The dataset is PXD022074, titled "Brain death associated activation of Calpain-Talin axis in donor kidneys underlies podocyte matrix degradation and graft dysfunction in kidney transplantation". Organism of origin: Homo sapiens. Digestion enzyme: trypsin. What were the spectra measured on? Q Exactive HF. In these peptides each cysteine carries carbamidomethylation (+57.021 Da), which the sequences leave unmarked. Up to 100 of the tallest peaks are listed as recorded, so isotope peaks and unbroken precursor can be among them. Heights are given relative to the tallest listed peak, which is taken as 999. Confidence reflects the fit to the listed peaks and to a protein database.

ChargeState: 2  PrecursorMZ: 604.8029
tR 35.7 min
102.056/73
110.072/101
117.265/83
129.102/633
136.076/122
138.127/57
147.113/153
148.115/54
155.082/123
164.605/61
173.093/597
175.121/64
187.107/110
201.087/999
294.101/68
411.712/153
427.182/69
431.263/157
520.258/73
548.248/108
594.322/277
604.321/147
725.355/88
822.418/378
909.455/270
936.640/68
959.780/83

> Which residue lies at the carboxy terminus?
K, that is, lysine.

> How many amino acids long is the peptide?
11 amino acid residues.

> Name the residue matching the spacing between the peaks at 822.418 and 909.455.
The separation is 87.037, consistent with serine (S) at residue mass 87.032.

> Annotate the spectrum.
201.09: b2 | 129.10: y1-H2O | 173.09: a2 | 822.42: y7 | 594.32: y5 | 909.46: y8 | 431.26: y4 | 147.11: y1 | 411.71: y7^2 | 136.08: immonium Y | 187.11: internal VS | 725.36: y6 | 102.06: immonium E

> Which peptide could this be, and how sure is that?
AEVSPMYGVQK
Probability: 99%